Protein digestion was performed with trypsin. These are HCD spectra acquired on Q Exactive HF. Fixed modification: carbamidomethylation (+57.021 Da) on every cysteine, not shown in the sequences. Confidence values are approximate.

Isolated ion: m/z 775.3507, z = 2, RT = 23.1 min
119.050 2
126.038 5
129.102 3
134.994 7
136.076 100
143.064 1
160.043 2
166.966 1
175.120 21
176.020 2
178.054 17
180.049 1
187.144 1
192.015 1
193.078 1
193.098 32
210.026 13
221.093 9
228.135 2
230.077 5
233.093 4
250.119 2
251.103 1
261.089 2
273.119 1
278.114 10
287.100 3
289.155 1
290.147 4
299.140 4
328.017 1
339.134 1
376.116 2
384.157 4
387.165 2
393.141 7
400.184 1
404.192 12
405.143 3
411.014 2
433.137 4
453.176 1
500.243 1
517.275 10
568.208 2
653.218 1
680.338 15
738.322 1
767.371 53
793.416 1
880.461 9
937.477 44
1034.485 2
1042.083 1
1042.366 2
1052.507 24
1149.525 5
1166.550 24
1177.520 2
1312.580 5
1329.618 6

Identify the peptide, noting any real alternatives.
1. GYYNDGLSYLNDR: 0.99

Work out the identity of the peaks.
immonium Y at 136.076, y1 at 175.120, a2 at 193.098, b2 at 221.093, LN internal at 228.135, ND internal at 230.077, SY-H2O internal at 233.093, YN-CO internal at 250.119, SY internal at 251.103, y2-NH3 at 273.119, YN internal at 278.114, NDG internal at 287.100, y2 at 290.147, b3 at 384.157, y3-NH3 at 387.165, YND internal at 393.141, NDGL internal at 400.184, y3 at 404.192, y4-NH3 at 500.243, y4 at 517.275, b6-NH3 at 653.218, y5 at 680.338, y12-NH3++ at 738.322, y6 at 767.371, y7 at 880.461, y8 at 937.477, y9-H2O at 1034.485, y9 at 1052.507, y10-NH3 at 1149.525, y10 at 1166.550, y11-NH3 at 1312.580, y11 at 1329.618

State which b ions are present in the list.
b2 and b3.

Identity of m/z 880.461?
Identity of m/z 880.461: y7 - the last 7 residues (LSYLNDR), charge 1+.

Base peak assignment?
You are looking at immonium Y at m/z 136.076, which corresponds to the immonium ion of tyrosine.